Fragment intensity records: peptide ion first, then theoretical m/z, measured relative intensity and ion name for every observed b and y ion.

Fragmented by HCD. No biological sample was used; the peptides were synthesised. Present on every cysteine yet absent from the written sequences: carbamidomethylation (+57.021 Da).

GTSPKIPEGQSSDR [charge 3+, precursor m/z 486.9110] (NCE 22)
[159.076,0.21] b2+
[175.119,0.03] y1+
[232.609,0.05] y4++
[246.108,0.01] b3+
[290.146,0.02] y2+
[296.638,0.07] y5++
[325.149,0.09] y6++
[341.200,0.04] b7++
[377.178,0.17] y3+
[405.721,0.04] b8++
[438.196,0.22] y8++
[464.210,0.82] y4+
[471.256,0.02] b5+
[494.738,0.02] y9++
[498.261,0.06] b10++
[541.777,0.05] b11++
[558.786,0.07] y10++
[584.340,0.21] b6+
[592.269,0.11] y5+
[607.312,0.87] y11++
[642.807,0.07] b13++
[649.290,0.31] y6+
[650.828,1.00] y12++
[778.333,0.05] y7+
[810.436,0.16] b8+
[867.457,0.07] b9+
[875.385,0.16] y8+
[988.469,0.02] y9+
[995.516,0.01] b10+

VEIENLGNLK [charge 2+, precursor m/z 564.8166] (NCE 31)
[147.113,0.56] y1+
[229.118,1.00] b2+
[260.197,0.11] y2+
[342.202,0.09] b3+
[374.240,0.08] y3+
[431.261,0.27] y4+
[450.761,0.08] y8++
[544.345,0.11] y5+
[658.388,0.35] y6+
[787.431,0.50] y7+
[900.515,0.76] y8+
[1029.557,0.20] y9+

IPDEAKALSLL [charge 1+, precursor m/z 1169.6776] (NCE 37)
[211.144,0.25] b2+
[326.171,0.41] b3+
[455.214,0.86] b4+
[526.251,0.73] b5+
[644.434,0.13] y6+
[654.346,0.59] b6+
[725.383,1.00] b7+
[838.467,0.17] b8+
[925.499,0.19] b9+

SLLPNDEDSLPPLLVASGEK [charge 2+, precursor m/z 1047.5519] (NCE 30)
[147.113,0.01] y1+
[201.123,0.03] b2+
[276.155,0.01] y2+
[314.207,0.01] b3+
[333.177,0.03] y3+
[420.209,0.06] y4+
[491.246,0.13] y5+
[590.314,0.08] y6+
[640.330,0.01] b6+
[703.398,0.05] y7+
[769.373,0.01] b7+
[816.483,0.01] y8+
[884.400,0.03] b8+
[890.952,0.19] y17++
[913.535,0.07] y9+
[947.494,0.06] y18++
[971.432,0.03] b9+
[1010.588,1.00] y10+
[1084.516,0.01] b10+
[1123.672,0.06] y11+
[1210.704,0.08] y12+
[1325.731,0.07] y13+
[1454.774,0.03] y14+
[1569.801,0.03] y15+
[1683.844,0.01] y16+
[1780.896,0.03] y17+

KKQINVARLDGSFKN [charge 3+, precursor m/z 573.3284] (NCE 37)
[129.102,1.00] b2++
[133.061,0.21] y1+
[257.197,0.06] b2+
[261.156,0.08] y2+
[385.256,0.03] b3+
[498.340,0.01] b4+
[552.278,0.01] y5+
[583.854,0.03] b10++
[612.365,0.02] b11++
[655.881,0.10] b12++
[667.365,0.01] y12++
[729.415,0.08] b13++
[731.394,0.01] y13++
[793.462,0.02] b14++
[795.442,0.03] y14++
[1007.527,0.01] y9+
[1220.638,0.03] y11+
[1310.754,0.01] b12+

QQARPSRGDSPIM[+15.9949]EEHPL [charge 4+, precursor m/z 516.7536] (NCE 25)
[229.155,0.27] y2+
[257.124,0.03] b2+
[332.837,0.02] b9+++
[361.848,0.08] b10+++
[366.214,0.05] y3+
[386.171,0.12] y6++
[394.199,0.16] b11+++
[431.893,0.04] b12+++
[480.905,0.05] b13+++
[491.239,0.02] y8++
[495.256,0.08] y4+
[498.752,0.05] b9++
[534.755,0.10] y9++
[542.268,1.00] b10++
[590.794,0.05] b11++
[603.297,0.09] y16+++
[612.620,0.08] b16+++
[624.299,0.35] y5+
[645.983,0.03] y17+++
[647.337,0.66] b12++
[720.854,0.04] b13++
[771.334,0.82] y6+
[785.376,0.02] b14++
[849.897,0.04] b15++
[884.418,0.03] y7+
[1068.503,0.02] y9+

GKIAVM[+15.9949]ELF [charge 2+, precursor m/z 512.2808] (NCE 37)
[166.086,1.00] y1+
[186.124,0.29] b2+
[279.170,0.14] y2+
[299.208,0.14] b3+
[308.678,0.08] b6++
[370.245,0.20] b4+
[469.313,0.39] b5+
[616.349,0.18] b6+
[745.391,0.40] b7+
[858.475,0.04] b8+

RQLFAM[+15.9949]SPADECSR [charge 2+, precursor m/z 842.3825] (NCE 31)
[175.119,0.17] y1+
[262.151,0.04] y2+
[398.251,0.04] b3+
[422.182,0.18] y3+
[545.319,0.10] b4+
[551.224,1.00] y4+
[616.357,0.06] b5+
[666.251,0.05] y5+
[763.392,0.07] b6+
[850.424,0.09] b7+
[921.373,0.10] y8+
[1018.514,0.05] b9+
[1068.408,0.04] y9+
[1133.541,0.38] b10+
[1262.583,0.06] b11+
[1509.646,0.05] b13+

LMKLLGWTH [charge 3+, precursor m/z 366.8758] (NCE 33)
[156.077,1.00] y1+
[257.124,0.37] y2+
[373.227,0.11] b3+
[486.311,0.14] b4+
[500.225,0.21] y4+
[613.309,0.14] y5+
[726.393,0.15] y6+

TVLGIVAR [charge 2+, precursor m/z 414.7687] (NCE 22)
[175.119,0.01] y1+
[201.123,0.45] b2+
[229.658,0.01] y4++
[246.156,0.01] y2+
[314.207,0.05] b3+
[314.711,0.12] y6++
[345.224,0.06] y3+
[364.245,0.01] y7++
[371.229,0.02] b4+
[458.309,0.05] y4+
[484.313,0.01] b5+
[515.330,0.35] y5+
[628.414,1.00] y6+
[727.482,0.01] y7+

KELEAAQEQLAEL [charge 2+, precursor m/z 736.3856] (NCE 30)
[132.102,0.27] y1+
[258.145,0.11] b2+
[261.145,0.38] y2+
[321.676,0.03] b6++
[332.182,0.21] y3+
[371.229,0.18] b3+
[385.706,0.12] b7++
[445.266,0.10] y4+
[450.227,0.43] b8++
[500.271,0.44] b4+
[514.256,0.70] b9++
[570.798,0.57] b10++
[571.309,0.83] b5+
[573.324,0.06] y5+
[606.317,0.17] b11++
[642.346,0.63] b6+
[670.838,0.04] b12++
[770.404,0.55] b7+
[830.425,0.03] y7+
[899.447,0.37] b8+
[901.463,0.04] y8+
[1027.505,1.00] b9+
[1140.589,0.47] b10+
[1211.627,0.38] b11+
[1340.669,0.07] b12+

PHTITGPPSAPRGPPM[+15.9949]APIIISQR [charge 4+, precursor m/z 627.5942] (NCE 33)
[175.119,0.10] y1+
[235.119,0.43] b2+
[303.178,0.04] y2+
[304.164,0.03] b6++
[308.692,0.01] y5++
[336.167,0.08] b3+
[352.690,0.17] b7++
[390.210,0.30] y3+
[401.216,0.03] b8++
[413.761,0.33] y7++
[423.895,0.07] b13+++
[444.732,0.04] b9++
[449.251,0.05] b4+
[456.246,0.07] b14+++
[480.251,0.03] b10++
[488.597,0.02] b15+++
[503.294,0.58] y4+
[537.608,0.05] b16+++
[550.298,0.06] b5+
[607.320,0.49] b6+
[616.378,1.00] y5+
[634.352,0.06] y18+++
[635.339,0.49] b13++
[648.361,0.02] y12++
[683.865,0.07] b14++
[704.373,0.03] b7+
[729.462,0.27] y6+
[732.391,0.01] b15++
[758.419,0.05] y22+++
[774.938,0.13] y14++
[805.909,0.20] b16++
[826.515,0.71] y7+
[841.428,0.35] b17++
[853.972,0.05] y16++
[888.457,0.02] b9+
[897.552,0.15] y8+
[902.499,0.20] y17++
[946.496,0.06] b19++
[959.495,0.02] b10+

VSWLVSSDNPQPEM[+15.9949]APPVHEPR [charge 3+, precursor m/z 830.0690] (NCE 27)
[175.119,0.10] y1+
[187.108,0.20] b2+
[272.172,0.82] y2+
[373.187,0.64] b3+
[401.214,0.14] y3+
[416.227,0.17] y7++
[486.271,0.89] b4+
[538.273,0.26] y4+
[585.340,0.32] b5+
[638.311,0.51] y11++
[734.394,0.13] y6+
[750.867,0.78] y13++
[807.888,0.32] y14++
[865.402,0.17] y15++
[902.484,0.23] y8+
[908.918,0.35] y16++
[952.434,1.00] y17++
[1001.968,0.87] y18++
[1058.510,0.27] y19++
[1275.615,0.62] y11+

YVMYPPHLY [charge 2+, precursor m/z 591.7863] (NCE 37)
[182.081,0.04] y1+
[263.139,0.43] b2+
[295.165,0.03] y2+
[313.668,0.02] y5++
[394.180,0.03] b3+
[395.200,0.01] y6++
[432.224,0.22] y3+
[529.277,0.21] y4+
[626.330,1.00] y5+
[789.393,0.06] y6+
[920.433,0.02] y7+
[1019.502,0.01] y8+